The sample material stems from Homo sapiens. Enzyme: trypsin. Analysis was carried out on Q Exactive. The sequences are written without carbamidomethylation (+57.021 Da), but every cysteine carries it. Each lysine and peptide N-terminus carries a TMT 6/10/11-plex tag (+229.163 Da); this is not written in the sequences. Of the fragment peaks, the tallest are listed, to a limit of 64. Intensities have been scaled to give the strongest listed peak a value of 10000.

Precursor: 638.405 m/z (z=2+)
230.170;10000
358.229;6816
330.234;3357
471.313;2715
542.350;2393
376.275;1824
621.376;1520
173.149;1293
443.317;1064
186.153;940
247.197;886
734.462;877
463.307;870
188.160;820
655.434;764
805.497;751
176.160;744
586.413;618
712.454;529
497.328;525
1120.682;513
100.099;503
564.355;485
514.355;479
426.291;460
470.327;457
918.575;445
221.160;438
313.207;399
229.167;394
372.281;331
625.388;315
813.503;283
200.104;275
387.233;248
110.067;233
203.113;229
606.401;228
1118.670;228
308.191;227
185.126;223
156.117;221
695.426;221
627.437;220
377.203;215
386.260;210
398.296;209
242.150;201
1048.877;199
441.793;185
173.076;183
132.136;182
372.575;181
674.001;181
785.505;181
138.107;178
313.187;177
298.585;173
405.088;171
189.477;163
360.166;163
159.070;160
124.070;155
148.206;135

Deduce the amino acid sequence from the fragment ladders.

The precursor's neutral mass is 1274.795 Da, given m/z 638.405 and charge 2+.

In the y series, reading runs from the C-terminus and begins at water plus a proton (19.018):
y1 376.275: +357.257 = K(+229.16)
y2 463.307: +87.032 = S
y3 564.355: +101.048 = T
y4 621.376: +57.021 = G
y5 734.462: +113.086 = L/I
y6 805.497: +71.035 = A
y7 918.575: +113.078 = L/I
Difference between MH+ and the last y ion: 357.23 = Q with the terminal +229.16

Starting from a proton (1.007), the b series reads from the N-terminus:
b1 358.229: +357.222 = Q with the terminal +229.16
b2 471.313: +113.084 = L/I
b3 542.350: +71.037 = A
b4 655.434: +113.084 = L/I
b5 712.454: +57.020 = G
b6 813.503: +101.049 = T
Subtract the last b ion from the whole peptide (MH+, less water): 444.29 = a gap that fits K(+229.16) + S (order open)

Peptide match QIALGTSK; calc. mass 1274.796 Da. The ladders do not distinguish L from I.

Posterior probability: 99%
Ion assignments: {"376.275": "y1", "463.307": "y2", "564.355": "y3", "621.376": "y4", "734.462": "y5", "805.497": "y6", "918.575": "y7", "358.229": "b1", "471.313": "b2", "542.350": "b3", "655.434": "b4", "712.454": "b5", "813.503": "b6", "695.426": "b5-NH3", "330.234": "a1", "443.317": "a2", "514.355": "a3", "627.437": "a4", "785.505": "a6", "185.126": "int. IA", "242.150": "int. ALG", "230.170": "tag ion"}